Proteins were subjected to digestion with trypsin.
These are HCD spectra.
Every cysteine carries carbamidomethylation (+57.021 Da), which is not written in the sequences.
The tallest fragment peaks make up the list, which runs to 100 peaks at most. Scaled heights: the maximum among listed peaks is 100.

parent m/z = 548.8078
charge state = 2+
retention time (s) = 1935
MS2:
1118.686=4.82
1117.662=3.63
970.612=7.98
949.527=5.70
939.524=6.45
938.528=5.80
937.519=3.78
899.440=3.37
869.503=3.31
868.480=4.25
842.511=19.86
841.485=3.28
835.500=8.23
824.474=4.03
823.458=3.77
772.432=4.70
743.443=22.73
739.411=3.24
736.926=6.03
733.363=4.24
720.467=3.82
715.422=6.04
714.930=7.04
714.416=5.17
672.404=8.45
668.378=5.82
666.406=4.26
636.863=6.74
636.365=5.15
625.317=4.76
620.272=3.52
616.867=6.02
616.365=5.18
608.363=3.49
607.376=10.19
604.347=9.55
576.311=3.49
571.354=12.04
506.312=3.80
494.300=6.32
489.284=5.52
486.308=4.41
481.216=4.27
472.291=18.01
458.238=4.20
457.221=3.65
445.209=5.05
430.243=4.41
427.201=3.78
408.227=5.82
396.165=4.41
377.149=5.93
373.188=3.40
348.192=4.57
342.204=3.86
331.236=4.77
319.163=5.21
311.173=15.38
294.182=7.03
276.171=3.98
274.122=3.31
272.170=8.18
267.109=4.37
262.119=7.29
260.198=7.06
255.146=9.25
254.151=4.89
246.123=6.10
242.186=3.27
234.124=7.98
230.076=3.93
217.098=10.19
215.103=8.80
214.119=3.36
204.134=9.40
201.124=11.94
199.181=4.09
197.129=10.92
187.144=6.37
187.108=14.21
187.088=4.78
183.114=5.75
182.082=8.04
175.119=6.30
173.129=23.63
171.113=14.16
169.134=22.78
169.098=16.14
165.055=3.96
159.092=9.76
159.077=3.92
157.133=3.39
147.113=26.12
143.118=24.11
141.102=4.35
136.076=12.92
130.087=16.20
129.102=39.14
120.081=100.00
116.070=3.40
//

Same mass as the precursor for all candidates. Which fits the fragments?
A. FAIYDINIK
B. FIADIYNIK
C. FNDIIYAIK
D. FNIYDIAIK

C fits best. Compare the matched b and y ions: 3 for A, 3 for B, 10 for C and 6 for D.

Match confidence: 99%
Matched peaks:
120.081 Imm-F
129.102 y(1)-18
147.113 y(1)
130.087 y(1)-17
136.076 Imm-Y
607.376 y(5)
835.500 y(7)
234.124 a(2)
262.119 b(2)
260.198 y(2)
494.300 y(4)
377.149 b(3)
949.527 y(8)
331.236 y(3)
348.192 int. IYA
342.204 int. DII
720.467 y(6)
242.186 y(2)-18